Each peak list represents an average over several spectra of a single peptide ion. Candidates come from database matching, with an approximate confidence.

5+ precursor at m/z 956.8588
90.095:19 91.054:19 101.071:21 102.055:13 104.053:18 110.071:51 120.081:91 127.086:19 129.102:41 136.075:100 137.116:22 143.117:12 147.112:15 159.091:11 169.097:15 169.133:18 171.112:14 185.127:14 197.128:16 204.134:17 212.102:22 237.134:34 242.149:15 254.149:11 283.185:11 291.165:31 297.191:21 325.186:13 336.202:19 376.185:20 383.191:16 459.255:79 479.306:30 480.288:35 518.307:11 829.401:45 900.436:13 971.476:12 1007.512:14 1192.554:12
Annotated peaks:
Imm-Q	101.071
Imm-E	102.055
Imm-H	110.071
Imm-F	120.081
y1-H2O	129.102
Imm-Y	136.075
int. GI-CO	143.117
y1	147.112
int. PA	169.097
int. GI	171.112
y2	204.134
int. GPG	212.102
b2	237.134
y3	291.165
int. GPGI	325.186
b3	336.202
int. PGID	383.191
y5	459.255
b5-H2O	518.307
y10	1007.512
b12-H2O	1192.554
Candidate peptides:
1) VHVSISNEGADTYLFGPGIDDSVDLSRYSPELDSHGQYSLPASGK (confidence 0.60)
2) anything else (confidence 0.40)

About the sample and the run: Origin (species): Escherichia coli. The spectra were recorded with HCD fragmentation.